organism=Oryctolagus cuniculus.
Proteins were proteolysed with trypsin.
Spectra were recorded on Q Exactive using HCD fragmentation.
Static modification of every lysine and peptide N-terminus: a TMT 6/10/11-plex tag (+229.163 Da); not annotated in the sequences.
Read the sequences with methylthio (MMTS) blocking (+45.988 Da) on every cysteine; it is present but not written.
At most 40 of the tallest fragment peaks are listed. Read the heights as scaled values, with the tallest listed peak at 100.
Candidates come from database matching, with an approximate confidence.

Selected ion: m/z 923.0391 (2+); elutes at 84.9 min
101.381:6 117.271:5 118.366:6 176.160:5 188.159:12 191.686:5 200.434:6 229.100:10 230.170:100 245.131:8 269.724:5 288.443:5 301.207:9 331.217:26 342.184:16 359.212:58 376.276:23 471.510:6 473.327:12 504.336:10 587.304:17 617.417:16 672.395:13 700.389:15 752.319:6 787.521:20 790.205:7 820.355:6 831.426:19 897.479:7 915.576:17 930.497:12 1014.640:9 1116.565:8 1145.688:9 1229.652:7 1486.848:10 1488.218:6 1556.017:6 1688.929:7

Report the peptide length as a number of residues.
Its length is 12 residues.

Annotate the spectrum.
internal PM 229.100
tag ion 230.170
internal ML 245.131
a1 331.217
internal PML 342.184
b1 359.212
y1 376.276
y2 504.336
b3 587.304
y3 617.417
a4 672.395
b4 700.389
y5 787.521
b5 831.426
y6 915.576
b6 930.497
y7 1014.640
y8 1145.688

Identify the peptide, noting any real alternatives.
EPMLMVQGLLQK, probability 99%

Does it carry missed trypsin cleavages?
None were missed.

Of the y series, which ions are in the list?
y1, y2, y3, y5, y6, y7 and y8.

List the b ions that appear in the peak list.
b1, b3, b4, b5 and b6.

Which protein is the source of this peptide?
Mitochondrial intermediate peptidase (MIPEP, G1TTM6), residues 675 to 686.